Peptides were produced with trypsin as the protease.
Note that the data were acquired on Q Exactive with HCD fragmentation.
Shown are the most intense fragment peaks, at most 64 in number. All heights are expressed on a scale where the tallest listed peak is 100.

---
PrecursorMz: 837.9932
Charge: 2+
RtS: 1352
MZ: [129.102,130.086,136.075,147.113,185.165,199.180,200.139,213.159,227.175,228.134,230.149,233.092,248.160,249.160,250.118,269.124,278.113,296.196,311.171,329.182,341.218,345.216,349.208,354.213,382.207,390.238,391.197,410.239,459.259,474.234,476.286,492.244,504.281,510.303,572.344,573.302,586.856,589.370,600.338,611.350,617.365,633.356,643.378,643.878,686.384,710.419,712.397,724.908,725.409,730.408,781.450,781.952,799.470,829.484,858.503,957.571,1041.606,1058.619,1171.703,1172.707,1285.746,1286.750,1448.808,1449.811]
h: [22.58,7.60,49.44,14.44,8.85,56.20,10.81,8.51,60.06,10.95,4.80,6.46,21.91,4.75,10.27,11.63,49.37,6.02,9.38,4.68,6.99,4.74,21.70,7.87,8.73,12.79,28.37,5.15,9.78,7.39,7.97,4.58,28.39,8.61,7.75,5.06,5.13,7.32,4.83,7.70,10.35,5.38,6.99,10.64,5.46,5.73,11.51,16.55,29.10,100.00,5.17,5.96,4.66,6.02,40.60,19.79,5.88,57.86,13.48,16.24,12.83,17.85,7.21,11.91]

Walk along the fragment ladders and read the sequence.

A neutral mass of 1673.972 Da follows from the precursor at m/z 837.9932 with charge 2+.

The y ions, taken from the C-terminus, build up from water plus a proton (19.018):
y1 147.113: +128.095 = K
y2 248.160: +101.047 = T
y3 349.208: +101.048 = T
y ion 633.356: +284.148 = a gap that may be Q + R (this step gives no order)
y ion 730.408: +97.052 = P
y ion 858.503: +128.095 = K
y ion 957.571: +99.068 = V
y ion 1058.619: +101.048 = T
y ion 1171.703: +113.084 = L/I
y ion 1285.746: +114.043 = N
y ion 1448.808: +163.062 = Y
Remainder from the last y ion to MH+: 226.17 = tentatively L/I + L/I

b series (read from the N-terminus; start 1.007, a proton):
b2 227.175: +226.168 = tentatively L/I + L/I
b3 390.238: +163.063 = Y
b4 504.281: +114.043 = N
b5 617.365: +113.084 = L/I

Result: {226.168}YNLTVKP{284.148}TTK, incomplete where a mass is shown. L = Leu or Ile.

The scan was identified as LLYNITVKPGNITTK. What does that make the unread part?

The gap of 226.168 is LL, calculated 226.168.
The gap of 284.148 is GNI, calculated 284.148.
Total: 1673.972 Da calculated, 1673.972 Da from the precursor.

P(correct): 99%
What each peak is: 129.102 [y1-H2O], 130.086 [y1-NH3], 136.075 [Y immonium], 147.113 [y1], 199.180 [a2], 200.139 [NI-CO internal], 227.175 [b2], 228.134 [NI internal], 230.149 [y2-H2O], 248.160 [y2], 250.118 [YN-CO internal], 269.124 [PGN internal], 278.113 [YN internal], 311.171 [NIT-H2O internal], 329.182 [NIT internal], 349.208 [y3], 382.207 [PGNI internal], 390.238 [b3], 391.197 [LYN internal], 476.286 [a4], 492.244 [YNIT internal], 504.281 [b4], 589.370 [a5], 600.338 [b5-NH3], 617.365 [b5], 633.356 [y6], 643.378 [y12^2+], 643.878 [y12^2+ M+1], 712.397 [y7-H2O], 724.908 [y13^2+], 725.409 [y13^2+ M+1], 730.408 [y7], 781.450 [y14^2+], 781.952 [y14^2+ M+1], 799.470 [b7-H2O], 829.484 [precursor-NH3^2+], 858.503 [y8], 957.571 [y9], 1058.619 [y10], 1171.703 [y11], 1172.707 [y11 M+1], 1285.746 [y12], 1286.750 [y12 M+1], 1448.808 [y13], 1449.811 [y13 M+1]